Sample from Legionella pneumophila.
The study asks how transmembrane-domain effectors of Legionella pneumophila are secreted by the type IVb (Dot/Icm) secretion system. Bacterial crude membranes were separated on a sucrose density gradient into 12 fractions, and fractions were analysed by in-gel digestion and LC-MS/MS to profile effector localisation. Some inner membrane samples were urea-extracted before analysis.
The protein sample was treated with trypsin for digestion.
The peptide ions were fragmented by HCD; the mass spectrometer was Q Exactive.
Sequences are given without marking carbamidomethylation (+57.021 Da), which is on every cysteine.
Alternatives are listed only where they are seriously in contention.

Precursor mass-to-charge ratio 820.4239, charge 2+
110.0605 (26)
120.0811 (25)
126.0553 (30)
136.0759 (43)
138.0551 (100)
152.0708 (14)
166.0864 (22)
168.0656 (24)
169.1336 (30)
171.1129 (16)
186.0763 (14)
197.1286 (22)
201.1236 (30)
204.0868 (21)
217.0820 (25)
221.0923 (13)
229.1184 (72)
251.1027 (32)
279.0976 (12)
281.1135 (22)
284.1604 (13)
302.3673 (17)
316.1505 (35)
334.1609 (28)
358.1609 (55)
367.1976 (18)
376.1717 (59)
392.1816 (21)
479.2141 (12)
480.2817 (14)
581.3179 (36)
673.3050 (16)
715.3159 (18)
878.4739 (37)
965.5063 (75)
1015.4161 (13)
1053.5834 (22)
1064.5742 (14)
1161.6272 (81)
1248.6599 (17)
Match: VEYSPVSGGGGAVLGYK, 0.99
Modifications: none | Formula: C74H114N18O24 | Precursor error: +4.8 ppm | Explained intensity: 40% | Backbone bonds with an ion: 8 of 16 | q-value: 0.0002 | Neutral mass: 1638.833 Da | Termini: one end was not made by the enzyme | Residues whose order the peaks leave open: V1-E2, G8-V13, G15-K17
Identified fragments:
Y immonium: 136.08
a_2: 201.12
b_2: 229.12
internal SPV: 284.16
y_3: 367.20
b_3: 392.18
b_4: 479.21
y_4: 480.28
y_13++: 581.32
y_10: 878.47
y_11: 965.51
y_12: 1064.57
y_13: 1161.63
y_14: 1248.66